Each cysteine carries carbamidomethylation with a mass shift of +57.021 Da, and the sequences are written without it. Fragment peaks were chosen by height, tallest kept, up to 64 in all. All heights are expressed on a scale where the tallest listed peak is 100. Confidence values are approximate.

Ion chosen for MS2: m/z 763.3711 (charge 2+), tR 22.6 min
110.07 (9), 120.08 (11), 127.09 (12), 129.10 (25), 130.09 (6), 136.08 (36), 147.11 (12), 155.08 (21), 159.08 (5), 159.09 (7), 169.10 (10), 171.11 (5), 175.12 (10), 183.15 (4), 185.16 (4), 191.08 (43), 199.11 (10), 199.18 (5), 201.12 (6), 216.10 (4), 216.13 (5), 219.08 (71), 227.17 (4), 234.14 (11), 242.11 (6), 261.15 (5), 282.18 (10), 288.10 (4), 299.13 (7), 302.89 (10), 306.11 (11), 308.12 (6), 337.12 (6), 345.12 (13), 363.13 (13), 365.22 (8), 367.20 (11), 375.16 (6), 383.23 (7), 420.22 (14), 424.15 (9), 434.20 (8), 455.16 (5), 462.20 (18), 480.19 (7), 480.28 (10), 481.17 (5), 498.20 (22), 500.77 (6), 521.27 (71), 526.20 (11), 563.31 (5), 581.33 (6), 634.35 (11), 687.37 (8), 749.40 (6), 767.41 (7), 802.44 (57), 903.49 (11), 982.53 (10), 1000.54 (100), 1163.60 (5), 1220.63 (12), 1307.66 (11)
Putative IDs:
1. M(ox)ASGYPTPAITWSK: 99%
Modifications: oxidation on M1 | Calculated mass: 1524.7283 Da | Precursor error: -0.4 ppm | Matched intensity: 83% | Bonds covered: 11 of 13 | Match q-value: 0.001 | Source protein: Basement membrane-specific heparan sulfate proteoglycan core protein (Hspg2, Q05793) | Position in protein: 2918-2931
Interpreted peaks: {"y1": 147.11, "y2": 234.14, "y3": 420.22, "y4": 521.27, "y5": 634.35, "y7": 802.44, "y8": 903.49, "y9": 1000.54, "y9++": 500.77, "y10": 1163.60, "y11": 1220.63, "y12": 1307.66, "b2": 219.08, "b3": 306.11, "b4": 363.13, "b5": 526.20, "y1-H2O": 129.10, "y1-NH3": 130.09, "y2-H2O": 216.13, "y9-H2O": 982.53, "b2-CH4SO": 155.08, "b3-CH4SO": 242.11, "b3-H2O": 288.10, "b4-CH4SO": 299.13, "b4-H2O": 345.12, "b5-CH4SO": 462.20, "a2": 191.08, "a5": 498.20, "internal AS": 159.08, "internal PA": 169.10, "internal PT-CO": 171.11, "internal PT": 199.11, "internal ASG": 216.10, "internal PAI": 282.18, "internal SGY": 308.12, "internal PTPA": 367.20, "internal TWS": 375.16, "internal TPAI": 383.23, "internal PTPAI": 480.28, "internal PTPAIT": 581.33, "immonium Y": 136.08, "immonium W": 159.09}

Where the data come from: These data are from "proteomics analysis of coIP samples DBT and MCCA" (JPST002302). Sample source (organism): Mus musculus. Conditions of this sample: genotype: wild type; treatment: anti-MCCA antibody pull-down. Protein cleavage by trypsin. These are HCD spectra acquired on Q Exactive.